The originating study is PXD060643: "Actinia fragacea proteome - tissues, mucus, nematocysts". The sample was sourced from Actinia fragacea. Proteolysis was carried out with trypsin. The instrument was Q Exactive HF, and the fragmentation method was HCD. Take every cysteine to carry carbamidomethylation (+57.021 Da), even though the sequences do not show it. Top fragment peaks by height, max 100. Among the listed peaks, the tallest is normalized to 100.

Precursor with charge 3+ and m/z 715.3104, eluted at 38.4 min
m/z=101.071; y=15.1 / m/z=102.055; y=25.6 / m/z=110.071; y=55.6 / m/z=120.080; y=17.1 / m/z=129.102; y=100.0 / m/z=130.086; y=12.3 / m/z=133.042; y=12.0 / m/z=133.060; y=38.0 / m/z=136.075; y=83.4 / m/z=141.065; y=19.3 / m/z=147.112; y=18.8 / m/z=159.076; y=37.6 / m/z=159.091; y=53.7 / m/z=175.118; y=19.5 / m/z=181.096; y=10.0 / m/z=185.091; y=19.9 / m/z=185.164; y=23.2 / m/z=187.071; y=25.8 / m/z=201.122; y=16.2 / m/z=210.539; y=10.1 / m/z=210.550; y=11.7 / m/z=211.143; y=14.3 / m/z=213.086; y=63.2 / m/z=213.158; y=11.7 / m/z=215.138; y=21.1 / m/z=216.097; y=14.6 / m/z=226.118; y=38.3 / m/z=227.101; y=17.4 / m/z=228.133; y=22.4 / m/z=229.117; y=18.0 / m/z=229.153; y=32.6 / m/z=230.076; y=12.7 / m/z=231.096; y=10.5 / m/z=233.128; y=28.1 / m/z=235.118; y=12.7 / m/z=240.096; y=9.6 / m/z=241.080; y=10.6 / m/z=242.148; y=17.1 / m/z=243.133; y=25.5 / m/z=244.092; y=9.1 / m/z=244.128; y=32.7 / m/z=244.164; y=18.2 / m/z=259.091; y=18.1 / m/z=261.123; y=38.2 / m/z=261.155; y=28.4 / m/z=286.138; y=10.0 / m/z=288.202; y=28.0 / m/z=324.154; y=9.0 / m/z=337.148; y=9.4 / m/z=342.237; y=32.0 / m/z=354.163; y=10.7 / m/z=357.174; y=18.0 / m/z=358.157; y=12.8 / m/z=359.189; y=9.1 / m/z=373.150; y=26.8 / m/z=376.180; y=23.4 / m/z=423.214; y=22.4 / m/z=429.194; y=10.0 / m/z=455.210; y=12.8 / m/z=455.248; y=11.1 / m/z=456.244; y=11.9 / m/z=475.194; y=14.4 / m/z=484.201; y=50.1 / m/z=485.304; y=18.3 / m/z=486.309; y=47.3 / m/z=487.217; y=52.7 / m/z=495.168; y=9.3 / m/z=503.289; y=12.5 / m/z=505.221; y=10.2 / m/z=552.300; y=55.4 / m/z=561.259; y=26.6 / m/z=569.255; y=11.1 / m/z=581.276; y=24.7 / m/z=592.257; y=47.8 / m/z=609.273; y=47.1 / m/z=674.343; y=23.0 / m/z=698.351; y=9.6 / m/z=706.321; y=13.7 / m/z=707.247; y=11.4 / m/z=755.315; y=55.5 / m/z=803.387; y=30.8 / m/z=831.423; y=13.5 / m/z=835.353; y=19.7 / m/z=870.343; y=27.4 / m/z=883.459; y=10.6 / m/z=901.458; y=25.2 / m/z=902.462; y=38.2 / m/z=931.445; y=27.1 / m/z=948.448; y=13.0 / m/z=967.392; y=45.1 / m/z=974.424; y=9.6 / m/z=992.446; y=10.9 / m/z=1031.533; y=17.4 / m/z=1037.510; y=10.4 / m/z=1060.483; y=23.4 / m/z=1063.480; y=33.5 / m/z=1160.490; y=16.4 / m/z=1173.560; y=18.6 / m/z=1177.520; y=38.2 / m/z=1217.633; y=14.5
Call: GEWVHPEIDNPDYSEDKN - high
Mods: none; Chemical formula: C93H130N24O35; Theoretical neutral mass: 2142.9130 Da; Bonds covered: 14 of 17; From protein: Calreticulin (LOC116307343, A0A6P8J0L6); Measured neutral mass: 2142.909 Da; Termini: one end was not made by the enzyme; Residues whose order the peaks leave open: G1-E2, V4-H5, E7-I8
Explained peaks: 133.060 [y1], 261.155 [y2], 376.180 [y3], 505.221 [y4], 592.257 [y5], 755.315 [y6], 870.343 [y7], 967.392 [y8], 484.201 [y8++], 187.071 [b2], 373.150 [b3], 609.273 [b5], 706.321 [b6], 948.448 [b8], 1063.480 [b9], 1177.520 [b10], 244.128 [y2-NH3], 487.217 [y4-H2O], 475.194 [y8-H2O++], 1160.490 [b10-NH3], 159.076 [a2], 581.276 [a5], 358.157 [int(EID)], 423.214 [int(WVH)], 455.210 [int(PEID)], 495.168 [int(DYSE)], 569.255 [int(PEIDN)], 707.247 [int(PDYSED)], 102.055 [imm E], 110.071 [imm H], 136.075 [imm Y], 159.091 [imm W]